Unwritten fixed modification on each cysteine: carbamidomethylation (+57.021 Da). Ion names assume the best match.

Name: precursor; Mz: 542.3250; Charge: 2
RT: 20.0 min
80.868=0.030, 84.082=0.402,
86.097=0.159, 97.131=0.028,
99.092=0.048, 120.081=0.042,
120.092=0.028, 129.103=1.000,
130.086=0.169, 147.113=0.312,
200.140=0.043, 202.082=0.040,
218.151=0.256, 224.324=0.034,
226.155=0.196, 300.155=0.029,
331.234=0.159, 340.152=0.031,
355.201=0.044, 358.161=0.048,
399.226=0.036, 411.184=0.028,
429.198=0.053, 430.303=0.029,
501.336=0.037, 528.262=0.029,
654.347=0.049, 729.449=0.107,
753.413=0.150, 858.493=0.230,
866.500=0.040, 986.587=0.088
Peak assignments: 430.30 [y4] | 501.34 [y5 +A] | 729.45 [y7 +LD] | 858.49 [y8 +E] | 226.16 [b2 +KP] | 355.20 [b3 +E] | 654.35 [b6 +LDA] | 300.16 [int LDA] | 340.15 [int ELD-H2O] | 358.16 [int ELD] | 429.20 [int ELDA] | 84.08 [Imm-K-NH3] | 86.10 [Imm-L/I]
Candidate: KPELDAKLVA, 70%
Measured neutral mass: 1082.635 Da

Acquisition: The enzyme used for digestion was trypsin. The experiment used HCD for fragmentation.